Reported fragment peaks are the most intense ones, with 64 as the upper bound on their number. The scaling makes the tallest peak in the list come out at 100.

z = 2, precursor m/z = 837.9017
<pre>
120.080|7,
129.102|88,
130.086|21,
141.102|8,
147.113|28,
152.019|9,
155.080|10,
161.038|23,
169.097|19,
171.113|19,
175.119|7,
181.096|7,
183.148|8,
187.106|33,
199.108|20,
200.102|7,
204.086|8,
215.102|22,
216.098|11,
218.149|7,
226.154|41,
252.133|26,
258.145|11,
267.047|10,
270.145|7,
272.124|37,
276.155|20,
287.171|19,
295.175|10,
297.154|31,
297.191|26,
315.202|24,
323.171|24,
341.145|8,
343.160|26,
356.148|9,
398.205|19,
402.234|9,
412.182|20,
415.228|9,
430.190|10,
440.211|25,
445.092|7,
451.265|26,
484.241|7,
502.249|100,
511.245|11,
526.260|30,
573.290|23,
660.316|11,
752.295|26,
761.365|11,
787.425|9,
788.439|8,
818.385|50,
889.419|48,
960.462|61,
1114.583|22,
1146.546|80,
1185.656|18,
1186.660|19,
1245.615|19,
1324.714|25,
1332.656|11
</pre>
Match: DVGASVWAAGTSAPEEK
Chance of being right: 99%
Other candidates: none
Elemental formula: C72H111N19O27
Calculated monoisotopic mass: 1673.7897 Da
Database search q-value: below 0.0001
Fragment assignments: 129.102 is y1-H2O | 130.086 is y1-NH3 | 141.102 is internal AP-CO | 147.113 is y1 | 169.097 is internal AP | 187.106 is a2 | 200.102 is internal AAG | 215.102 is b2 | 216.098 is internal GAS | 258.145 is y2-H2O | 272.124 is b3 | 276.155 is y2 | 343.160 is b4 | 412.182 is b5-H2O | 430.190 is b5 | 484.241 is y4-H2O | 502.249 is y4 | 511.245 is b6-H2O | 573.290 is y5 | 660.316 is y6 | 761.365 is y7 | 818.385 is y8 | 889.419 is y9 | 960.462 is y10 | 1146.546 is y11 | 1245.615 is y12 | 1332.656 is y13

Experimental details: The study covers Macaca mulatta and Rattus norvegicus. Protease: trypsin. Instrument = Q Exactive.